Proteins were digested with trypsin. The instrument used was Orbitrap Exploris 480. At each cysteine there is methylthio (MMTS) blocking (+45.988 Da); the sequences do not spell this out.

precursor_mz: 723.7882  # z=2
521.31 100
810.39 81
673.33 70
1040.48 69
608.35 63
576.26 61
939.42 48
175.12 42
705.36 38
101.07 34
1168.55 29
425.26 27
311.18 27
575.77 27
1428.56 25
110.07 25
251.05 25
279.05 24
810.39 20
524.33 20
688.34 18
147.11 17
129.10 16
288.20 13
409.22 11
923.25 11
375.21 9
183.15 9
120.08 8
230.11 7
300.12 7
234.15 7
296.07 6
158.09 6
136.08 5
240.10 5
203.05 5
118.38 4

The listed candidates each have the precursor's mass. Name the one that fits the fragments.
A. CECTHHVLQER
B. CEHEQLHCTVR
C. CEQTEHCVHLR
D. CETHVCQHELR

Candidate C: CEQTEHCVHLR.

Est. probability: 0.99
Annotation: immonium Q = 101.07 | immonium H = 110.07 | y1-NH3 = 158.09 | y1 = 175.12 | internal-QT = 230.11 | a2 = 251.05 | b2 = 279.05 | y2 = 288.20 | y3 = 425.26 | y4 = 524.33 | y9-H2O^2+ = 575.77 | y9-NH3^2+ = 576.26 | y5 = 673.33 | y6 = 810.39 | b7 = 923.25 | y7 = 939.42 | y8 = 1040.48 | y9 = 1168.55